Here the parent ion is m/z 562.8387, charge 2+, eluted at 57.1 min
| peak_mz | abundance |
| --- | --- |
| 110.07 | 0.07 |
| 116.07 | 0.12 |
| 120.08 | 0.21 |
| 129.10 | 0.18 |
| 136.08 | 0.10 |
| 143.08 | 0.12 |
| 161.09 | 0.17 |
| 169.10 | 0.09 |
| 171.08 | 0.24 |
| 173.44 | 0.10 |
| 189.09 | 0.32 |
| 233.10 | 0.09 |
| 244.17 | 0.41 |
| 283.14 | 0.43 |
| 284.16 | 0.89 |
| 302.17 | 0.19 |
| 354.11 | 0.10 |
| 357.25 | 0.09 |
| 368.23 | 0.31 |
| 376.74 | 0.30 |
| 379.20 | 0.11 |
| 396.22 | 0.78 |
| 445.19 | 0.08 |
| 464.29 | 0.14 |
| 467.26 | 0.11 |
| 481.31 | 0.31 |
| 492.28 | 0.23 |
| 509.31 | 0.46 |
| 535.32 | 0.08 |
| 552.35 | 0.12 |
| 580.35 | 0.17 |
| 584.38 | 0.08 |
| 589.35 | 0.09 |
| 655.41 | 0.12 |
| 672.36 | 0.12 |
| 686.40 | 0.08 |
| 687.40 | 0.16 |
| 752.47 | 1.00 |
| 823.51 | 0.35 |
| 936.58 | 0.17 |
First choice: STLAPANLLPK
Match probability: 0.99
Mods: none | Formula: C51H89N13O15 | Theoretical neutral mass: 1123.6601 Da | Error: +2.4 ppm | Explained intensity: 67% | Bond coverage: 7 of 10 | Protein's organism: Homo sapiens | Order not fixed by the main ion series: S1-T2, N7-L8, P10-K11
Assigned peaks:
129.10  y1-H2O
161.09  a2
169.10  int. AP
171.08  b2-H2O
189.09  b2
244.17  y2
283.14  int. PAN
284.16  b3-H2O
302.17  b3
357.25  y3
376.74  y7 2+
396.22  int. PANL
509.31  int. PANLL
584.38  y5
655.41  y6
752.47  y7
823.51  y8
936.58  y9

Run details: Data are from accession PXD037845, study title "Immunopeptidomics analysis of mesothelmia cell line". The biological material was derived from Homo sapiens. The samples were not digested with a protease. The mass spectrometer used for acquisition was Orbitrap Fusion.